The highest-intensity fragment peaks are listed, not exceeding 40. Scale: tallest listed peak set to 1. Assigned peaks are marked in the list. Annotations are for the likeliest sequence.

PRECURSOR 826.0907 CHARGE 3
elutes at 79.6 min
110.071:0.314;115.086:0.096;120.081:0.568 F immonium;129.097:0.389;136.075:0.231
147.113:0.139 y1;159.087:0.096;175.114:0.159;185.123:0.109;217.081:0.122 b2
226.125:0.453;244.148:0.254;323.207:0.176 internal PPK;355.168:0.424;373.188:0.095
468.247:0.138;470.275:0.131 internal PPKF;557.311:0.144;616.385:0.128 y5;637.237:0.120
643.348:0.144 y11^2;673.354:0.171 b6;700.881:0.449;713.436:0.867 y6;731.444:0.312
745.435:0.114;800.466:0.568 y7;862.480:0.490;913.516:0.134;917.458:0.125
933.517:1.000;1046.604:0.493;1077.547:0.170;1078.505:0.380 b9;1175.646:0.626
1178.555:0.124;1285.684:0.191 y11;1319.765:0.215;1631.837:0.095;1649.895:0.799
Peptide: TDTNKIEEFLEENLSPPKFPK
ID confidence: fairly high
Not ruled out: none
Chemical formula: C112H174N26O37
Monoisotopic mass: 2475.2533 Da
Precursor error: -1.2 ppm
Share of listed intensity explained: 30%
Bond coverage: 8 of 20
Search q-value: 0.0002
Precursor neutral mass: 2475.250 Da
Further peaks fit a co-eluting peptide: YSPQEIAMATVTALR (2+), giving 731.44 y7; 862.48 y8; 933.52 y9; 1046.60 y10; 1175.65 y11

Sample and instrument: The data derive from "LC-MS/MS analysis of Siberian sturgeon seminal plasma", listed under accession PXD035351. Biological source: Acipenser baerii. Cleavage enzyme: trypsin. Spectrometer: Orbitrap Exploris 480.